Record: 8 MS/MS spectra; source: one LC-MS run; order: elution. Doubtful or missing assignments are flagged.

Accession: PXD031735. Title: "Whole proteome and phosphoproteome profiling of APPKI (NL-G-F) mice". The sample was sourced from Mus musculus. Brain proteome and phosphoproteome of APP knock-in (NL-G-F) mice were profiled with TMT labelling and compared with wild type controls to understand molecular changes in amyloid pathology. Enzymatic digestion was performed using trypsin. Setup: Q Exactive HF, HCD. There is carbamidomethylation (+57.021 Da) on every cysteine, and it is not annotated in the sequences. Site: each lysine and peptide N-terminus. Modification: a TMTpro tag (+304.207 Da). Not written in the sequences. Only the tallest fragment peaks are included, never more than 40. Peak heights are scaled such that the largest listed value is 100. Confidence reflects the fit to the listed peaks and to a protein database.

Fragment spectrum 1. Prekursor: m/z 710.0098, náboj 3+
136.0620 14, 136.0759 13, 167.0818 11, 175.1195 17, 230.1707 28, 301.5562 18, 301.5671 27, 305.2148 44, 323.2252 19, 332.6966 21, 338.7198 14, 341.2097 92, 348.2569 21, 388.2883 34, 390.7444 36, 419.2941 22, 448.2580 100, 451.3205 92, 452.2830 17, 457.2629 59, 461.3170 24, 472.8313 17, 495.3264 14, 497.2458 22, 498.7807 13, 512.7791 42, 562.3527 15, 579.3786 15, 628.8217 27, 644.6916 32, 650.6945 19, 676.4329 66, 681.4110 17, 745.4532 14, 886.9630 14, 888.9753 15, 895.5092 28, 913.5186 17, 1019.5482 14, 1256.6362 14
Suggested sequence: RHT[+79.9663]VDEYS[+79.9663]PQK
Confidence: 98%
PTMs: phosphorylation on T3 and phosphorylation on S8
Protein: Rap guanine nucleotide exchange factor 5 (Rapgef5, Q8C0Q9)
Protein's organism: Mus musculus
Order not shown by the fragments: H2-D5, E6-S8
Peak identities:
136.0759,imm Y
305.2148,tag ion
338.7198,y3²⁺
341.2097,b3-H3PO4²⁺
390.7444,b4-H3PO4²⁺
448.2580,b5-H3PO4²⁺
451.3205,y1
461.3170,b1
497.2458,b5²⁺
512.7791,b6-H3PO4²⁺
562.3527,y2-NH3
579.3786,y2
676.4329,y3
681.4110,b3-H3PO4
745.4532,y4-H3PO4
895.5092,b5-H3PO4

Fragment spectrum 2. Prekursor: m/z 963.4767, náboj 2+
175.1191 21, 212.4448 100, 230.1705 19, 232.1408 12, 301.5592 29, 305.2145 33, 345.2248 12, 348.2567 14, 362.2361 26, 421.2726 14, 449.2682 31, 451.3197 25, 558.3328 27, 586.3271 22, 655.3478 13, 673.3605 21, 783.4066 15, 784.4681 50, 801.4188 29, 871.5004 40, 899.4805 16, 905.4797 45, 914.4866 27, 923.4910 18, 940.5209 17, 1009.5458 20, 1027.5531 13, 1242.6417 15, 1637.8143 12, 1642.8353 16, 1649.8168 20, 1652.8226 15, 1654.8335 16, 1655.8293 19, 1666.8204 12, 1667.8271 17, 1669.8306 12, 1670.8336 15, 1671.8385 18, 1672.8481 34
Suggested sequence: GSHSQSS[+79.9663]SPGALTLGR
Confidence: 65%
Next best: GSHSQSSS[+79.9663]PGALTLGR, probability 35%
Protein: Synapsin-1 (Syn1, O88935)
Protein's organism: Mus musculus
Peak identities (top candidate):
175.1191,y1
232.1408,y2
305.2145,tag ion
345.2248,y3
362.2361,b1
421.2726,a2
449.2682,b2
558.3328,a3
586.3271,b3
655.3478,b4-H2O
673.3605,b4
783.4066,b5-H2O
784.4681,y8
801.4188,b5
871.5004,y9
914.4866,precursor-H3PO4²⁺
940.5209,y10-H3PO4
1027.5531,y11-H3PO4
1242.6417,y13-H3PO4

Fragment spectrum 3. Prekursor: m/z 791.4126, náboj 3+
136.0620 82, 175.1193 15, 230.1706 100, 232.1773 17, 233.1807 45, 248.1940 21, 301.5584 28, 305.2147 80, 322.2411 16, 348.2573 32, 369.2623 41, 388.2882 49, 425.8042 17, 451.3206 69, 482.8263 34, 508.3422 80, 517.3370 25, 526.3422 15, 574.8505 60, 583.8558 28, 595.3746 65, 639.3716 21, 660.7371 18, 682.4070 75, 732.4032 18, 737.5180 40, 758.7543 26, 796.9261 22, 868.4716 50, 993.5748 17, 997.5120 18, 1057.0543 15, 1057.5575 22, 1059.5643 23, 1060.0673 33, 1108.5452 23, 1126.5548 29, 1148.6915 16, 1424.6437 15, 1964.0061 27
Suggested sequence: KLNS[+79.9663]DEEGESSGK
Confidence: 99%
PTMs: phosphorylation on S4
Protein: RNA polymerase-associated protein LEO1 (Leo1, Q5XJE5)
Protein's organism: Mus musculus
Order not shown by the fragments: S4-D5, G8-E9
Peak identities:
305.2147,tag ion
369.2623,b1²⁺
425.8042,b2²⁺
451.3206,y1
482.8263,b3²⁺
508.3422,y2
517.3370,b4-H3PO4²⁺
574.8505,b5-H3PO4²⁺
595.3746,y3
639.3716,b6-H3PO4²⁺
682.4070,y4
732.4032,b8-H3PO4²⁺
737.5180,b1
758.7543,precursor-H3PO4³⁺
796.9261,b9-H3PO4²⁺
868.4716,y6
997.5120,y7
1108.5452,y8-H2O
1126.5548,y8
1148.6915,b5-H3PO4
1424.6437,y11-H3PO4

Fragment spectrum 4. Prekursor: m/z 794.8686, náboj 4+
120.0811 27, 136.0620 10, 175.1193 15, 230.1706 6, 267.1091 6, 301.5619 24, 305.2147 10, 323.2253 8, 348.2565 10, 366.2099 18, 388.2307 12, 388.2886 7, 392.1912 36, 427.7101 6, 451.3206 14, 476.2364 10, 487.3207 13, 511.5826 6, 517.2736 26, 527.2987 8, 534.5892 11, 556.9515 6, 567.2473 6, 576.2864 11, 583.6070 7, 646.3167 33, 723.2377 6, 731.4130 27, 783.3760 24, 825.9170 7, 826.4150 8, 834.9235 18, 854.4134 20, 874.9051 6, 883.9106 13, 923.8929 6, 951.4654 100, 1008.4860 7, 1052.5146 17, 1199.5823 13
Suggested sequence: RNSS[+79.9663]PRS[+79.9663]PTNSSEIFTPAHEENVR
Confidence: 85%
Next best: RNS[+79.9663]SPRS[+79.9663]PTNSSEIFTPAHEENVR, probability 5%
PTMs: phosphorylation on S4 and phosphorylation on S7
Protein: Mapk-regulated corepressor-interacting protein 1 (Mcrip1, Q3UGS4)
Protein's organism: Mus musculus
Order not shown by the fragments: R1-I14, N22-V23
Peak identities (top candidate):
120.0811,imm F
175.1193,y1
267.1091,HE internal
305.2147,tag ion
366.2099,b4-H3PO4²⁺
388.2307,y3
392.1912,y6²⁺
427.7101,y7²⁺
476.2364,y8²⁺
517.2736,y4
576.2864,b7-H3PO4²⁺
646.3167,y5
731.4130,b4-H3PO4
783.3760,y6
854.4134,y7
883.9106,b13-H3PO4²⁺
923.8929,b13-H2O²⁺
951.4654,y8
1052.5146,y9
1199.5823,y10

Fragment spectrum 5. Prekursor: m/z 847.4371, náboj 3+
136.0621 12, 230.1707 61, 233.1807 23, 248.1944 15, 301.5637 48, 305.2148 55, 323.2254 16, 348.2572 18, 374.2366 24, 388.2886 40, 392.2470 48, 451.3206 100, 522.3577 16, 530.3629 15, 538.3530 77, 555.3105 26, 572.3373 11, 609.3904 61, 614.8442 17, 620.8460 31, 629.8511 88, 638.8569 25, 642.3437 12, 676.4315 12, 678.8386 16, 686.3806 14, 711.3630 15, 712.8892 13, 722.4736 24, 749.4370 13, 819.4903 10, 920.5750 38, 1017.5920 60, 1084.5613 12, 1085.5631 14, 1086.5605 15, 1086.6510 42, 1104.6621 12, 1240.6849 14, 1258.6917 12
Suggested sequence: SYSS[+79.9663]KDPS[+79.9663]PTLASK
Confidence: 95%
PTMs: phosphorylation on S4 and phosphorylation on S8
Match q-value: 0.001
Protein: Signal-induced proliferation-associated 1-like protein 1 (Sipa1l1, Q8C0T5)
Protein's organism: Mus musculus
Order not shown by the fragments: S4-D6, P7-S8, P9-T10
Peak identities:
305.2148,tag ion
392.2470,b1
451.3206,y1
538.3530,y2
555.3105,b2
572.3373,b5-H3PO4²⁺
609.3904,y3
629.8511,b6-H3PO4²⁺
642.3437,b3
678.8386,b6²⁺
711.3630,b4-H3PO4
722.4736,y4
920.5750,y6
1086.6510,y8-H3PO4
1258.6917,b6-H3PO4

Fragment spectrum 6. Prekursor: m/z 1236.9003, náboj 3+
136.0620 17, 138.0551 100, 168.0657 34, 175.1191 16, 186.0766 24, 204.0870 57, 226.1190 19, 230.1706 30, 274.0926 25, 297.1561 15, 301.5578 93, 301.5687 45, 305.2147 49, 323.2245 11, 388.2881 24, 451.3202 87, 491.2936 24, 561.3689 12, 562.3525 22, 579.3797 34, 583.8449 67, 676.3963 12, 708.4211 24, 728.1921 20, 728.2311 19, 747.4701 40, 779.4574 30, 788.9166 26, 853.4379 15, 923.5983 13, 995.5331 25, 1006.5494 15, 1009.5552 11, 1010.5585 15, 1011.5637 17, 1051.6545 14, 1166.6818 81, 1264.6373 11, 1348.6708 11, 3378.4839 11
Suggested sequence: WKQDPS[+79.9663]EDEQEQGTS[+79.9663]AESEAEQK
Confidence: 85%
Next best: WKQDPS[+79.9663]EDEQEQGT[+79.9663]SAESEAEQK, probability 10%
PTMs: phosphorylation on S6 and phosphorylation on S15
Protein: Chromodomain-helicase-DNA-binding protein 2 (Chd2, E9PZM4)
Protein's organism: Mus musculus
Order not shown by the fragments: P5-E17, S18-E19
Peak identities (top candidate):
305.2147,tag ion
451.3202,y1
491.2936,b1
561.3689,y2-H2O
562.3525,y2-NH3
579.3797,y2
583.8449,b4²⁺
676.3963,KQD internal
708.4211,y3
779.4574,y4
788.9166,b8-H3PO4²⁺
853.4379,b9-H3PO4²⁺
923.5983,b2
995.5331,y6
1051.6545,b3
1166.6818,b4
1264.6373,y9-H3PO4

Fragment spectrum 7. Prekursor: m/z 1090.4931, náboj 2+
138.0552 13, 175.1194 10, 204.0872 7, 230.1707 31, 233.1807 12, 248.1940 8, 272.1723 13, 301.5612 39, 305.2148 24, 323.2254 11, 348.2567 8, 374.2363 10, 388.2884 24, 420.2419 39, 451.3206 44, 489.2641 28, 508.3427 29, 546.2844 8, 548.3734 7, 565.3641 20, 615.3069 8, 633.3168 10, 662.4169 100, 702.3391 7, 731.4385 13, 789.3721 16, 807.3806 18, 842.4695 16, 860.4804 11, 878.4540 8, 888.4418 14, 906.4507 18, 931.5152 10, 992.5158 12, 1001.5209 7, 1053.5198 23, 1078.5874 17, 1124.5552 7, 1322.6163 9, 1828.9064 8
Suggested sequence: DS[+79.9663]GSSSVFAES[+79.9663]PGGK
Confidence: 75%
Next best: DSGS[+79.9663]SSVFAES[+79.9663]PGGK, probability 10%; DSGSS[+79.9663]SVFAES[+79.9663]PGGK, probability 5%
Protein: SRC kinase signaling inhibitor 1 (Srcin1, Q9QWI6)
Protein's organism: Mus musculus
Peak identities (top candidate):
305.2148,tag ion
420.2419,b1
451.3206,y1
489.2641,b2-H3PO4
508.3427,y2
546.2844,b3-H3PO4
565.3641,y3
633.3168,b4-H3PO4
662.4169,y4
731.4385,y5-H3PO4
807.3806,b6-H3PO4
860.4804,y6-H3PO4
906.4507,b7-H3PO4
931.5152,y7-H3PO4
1053.5198,b8-H3PO4
1078.5874,y8-H3PO4
1124.5552,b9-H3PO4

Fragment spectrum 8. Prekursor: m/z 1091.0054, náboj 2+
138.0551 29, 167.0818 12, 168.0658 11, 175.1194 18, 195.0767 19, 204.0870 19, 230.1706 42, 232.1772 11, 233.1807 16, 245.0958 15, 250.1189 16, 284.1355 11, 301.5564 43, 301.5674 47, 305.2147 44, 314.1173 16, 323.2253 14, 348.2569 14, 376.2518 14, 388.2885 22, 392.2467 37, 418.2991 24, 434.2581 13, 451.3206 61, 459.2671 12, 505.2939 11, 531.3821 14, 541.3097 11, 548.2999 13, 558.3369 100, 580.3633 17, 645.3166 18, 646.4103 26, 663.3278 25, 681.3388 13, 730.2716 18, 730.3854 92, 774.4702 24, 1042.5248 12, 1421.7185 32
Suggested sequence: SSSDALS[+79.9663]ASFNGDVLGNR
Confidence: 70%
Next best: SSSDALSAS[+79.9663]FNGDVLGNR, probability 15%
Protein: Rho GTPase-activating protein 32 (Arhgap32, Q811P8)
Protein's organism: Mus musculus
Peak identities (top candidate):
175.1194,y1
305.2147,tag ion
392.2467,b1
459.2671,y4
541.3097,y5-NH3
548.2999,b3-H2O
558.3369,y5
663.3278,b4-H2O
681.3388,b4
730.3854,y7